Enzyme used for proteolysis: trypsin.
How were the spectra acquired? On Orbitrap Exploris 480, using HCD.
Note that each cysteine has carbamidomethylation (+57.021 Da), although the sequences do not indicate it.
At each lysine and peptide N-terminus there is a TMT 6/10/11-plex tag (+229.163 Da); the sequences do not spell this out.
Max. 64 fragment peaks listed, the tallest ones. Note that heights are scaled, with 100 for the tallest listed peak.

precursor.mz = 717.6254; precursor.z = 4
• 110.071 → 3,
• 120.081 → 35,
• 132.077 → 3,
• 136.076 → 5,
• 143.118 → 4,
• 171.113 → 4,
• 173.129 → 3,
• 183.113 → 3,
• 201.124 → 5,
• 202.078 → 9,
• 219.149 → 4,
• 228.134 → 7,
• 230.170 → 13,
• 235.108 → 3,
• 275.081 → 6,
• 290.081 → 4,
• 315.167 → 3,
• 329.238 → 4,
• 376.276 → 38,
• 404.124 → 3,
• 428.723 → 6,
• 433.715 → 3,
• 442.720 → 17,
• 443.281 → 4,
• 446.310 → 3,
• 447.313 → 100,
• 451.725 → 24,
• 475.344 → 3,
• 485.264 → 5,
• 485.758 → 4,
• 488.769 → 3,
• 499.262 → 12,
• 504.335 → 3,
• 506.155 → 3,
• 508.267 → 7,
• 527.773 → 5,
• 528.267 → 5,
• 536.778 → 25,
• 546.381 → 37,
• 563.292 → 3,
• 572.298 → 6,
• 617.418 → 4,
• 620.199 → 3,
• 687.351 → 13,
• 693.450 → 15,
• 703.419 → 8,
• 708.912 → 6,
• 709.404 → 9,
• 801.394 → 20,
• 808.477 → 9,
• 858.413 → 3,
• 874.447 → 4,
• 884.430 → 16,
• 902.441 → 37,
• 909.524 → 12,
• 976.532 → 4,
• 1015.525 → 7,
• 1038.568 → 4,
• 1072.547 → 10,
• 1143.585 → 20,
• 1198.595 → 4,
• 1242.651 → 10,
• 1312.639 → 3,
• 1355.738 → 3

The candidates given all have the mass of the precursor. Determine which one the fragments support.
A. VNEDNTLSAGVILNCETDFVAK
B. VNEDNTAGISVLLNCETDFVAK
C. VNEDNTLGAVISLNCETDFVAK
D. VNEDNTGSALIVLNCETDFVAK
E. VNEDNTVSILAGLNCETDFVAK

C, VNEDNTLGAVISLNCETDFVAK. b and y ions that find a matching peak: 15 for A, 15 for B, 19 for C, 14 for D and 14 for E.

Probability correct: 99%
Peak assignments: 447.313: y2 | 376.276: y1 | 902.441: b6 | 546.381: y3 | 120.081: immonium F | 801.394: b5 | 1143.585: b9 | 884.430: b6-H2O | 693.450: y4 | 230.170: intact tag | 687.351: b4 | 909.524: y6 | 1072.547: b8 | 1242.651: b10 | 808.477: y5 | 1015.525: b7 | 228.134: internal-LN | 275.081: internal-NC | 201.124: internal-IS | 443.281: b2 | 1038.568: y7 | 329.238: b1 | 171.113: internal-LG | 874.447: a6 | 290.081: internal-CE | 143.118: internal-LG-CO | 1198.595: y8 | 173.129: internal-IS-CO | 1355.738: b11 | 404.124: internal-NCE | 506.155: internal-CETD | 183.113: internal-IS-H2O | 315.167: internal-SLN | 1312.639: y9